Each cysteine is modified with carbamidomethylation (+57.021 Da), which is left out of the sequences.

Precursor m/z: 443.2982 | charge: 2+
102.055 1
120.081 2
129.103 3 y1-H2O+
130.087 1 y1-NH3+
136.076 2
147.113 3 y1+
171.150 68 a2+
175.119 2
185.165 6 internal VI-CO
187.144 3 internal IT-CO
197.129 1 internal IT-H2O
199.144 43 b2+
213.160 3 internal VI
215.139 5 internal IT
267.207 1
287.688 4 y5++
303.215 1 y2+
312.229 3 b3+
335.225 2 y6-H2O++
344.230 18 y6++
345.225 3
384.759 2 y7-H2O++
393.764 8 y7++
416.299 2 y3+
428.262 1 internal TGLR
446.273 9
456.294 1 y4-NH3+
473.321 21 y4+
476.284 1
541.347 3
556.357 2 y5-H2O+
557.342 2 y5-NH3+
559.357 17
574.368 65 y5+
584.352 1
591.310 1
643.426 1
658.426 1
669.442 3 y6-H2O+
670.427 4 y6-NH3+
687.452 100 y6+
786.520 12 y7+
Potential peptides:
1) VVITGLRK (firm)
Mods: none
Intensity explained: 89%
Bond coverage: 7 of 7
Species: Homo sapiens
Precursor neutral mass: 884.582 Da

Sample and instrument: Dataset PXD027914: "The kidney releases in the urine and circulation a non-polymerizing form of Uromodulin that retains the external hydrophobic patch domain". Organism: Homo sapiens. The sample: method: Orbitrap Fusion Lumos, trypsin digest, EThcD. Protease for the digest: trypsin. Precursor fragmentation: HCD.